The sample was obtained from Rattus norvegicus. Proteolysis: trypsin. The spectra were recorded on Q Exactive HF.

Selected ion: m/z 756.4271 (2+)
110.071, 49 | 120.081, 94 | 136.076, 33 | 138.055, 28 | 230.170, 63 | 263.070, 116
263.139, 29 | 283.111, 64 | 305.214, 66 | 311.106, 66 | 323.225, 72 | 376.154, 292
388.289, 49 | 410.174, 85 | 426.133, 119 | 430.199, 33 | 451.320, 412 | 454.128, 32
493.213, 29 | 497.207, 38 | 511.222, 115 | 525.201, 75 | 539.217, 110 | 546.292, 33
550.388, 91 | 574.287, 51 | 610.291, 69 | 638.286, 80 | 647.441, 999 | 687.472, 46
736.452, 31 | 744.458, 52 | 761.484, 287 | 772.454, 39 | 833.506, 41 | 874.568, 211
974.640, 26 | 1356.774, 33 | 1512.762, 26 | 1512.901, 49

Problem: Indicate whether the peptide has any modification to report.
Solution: Yes, the peptide is modified: oxidation on M3 and a TMTpro tag on K10.

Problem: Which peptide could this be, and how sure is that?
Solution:
* LDM(ox)YVLNPVK(tmtpro) (prob. 0.99)

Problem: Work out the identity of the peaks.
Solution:
y1: 451.320
y2: 550.388
y3: 647.441
y4: 761.484
y5: 874.568
b3: 376.154
b4: 539.217
b5: 638.286
y4-NH3: 744.458
b5-CH4SO: 574.287
a4: 511.222
a5: 610.291
internal DM(ox): 263.070
internal YV: 263.139
internal M(ox)Y-CO: 283.111
internal M(ox)Y: 311.106
internal M(ox)YV: 410.174
internal DM(ox)Y: 426.133
internal DM(ox)YV: 525.201
imm Y: 136.076
tag ion: 305.214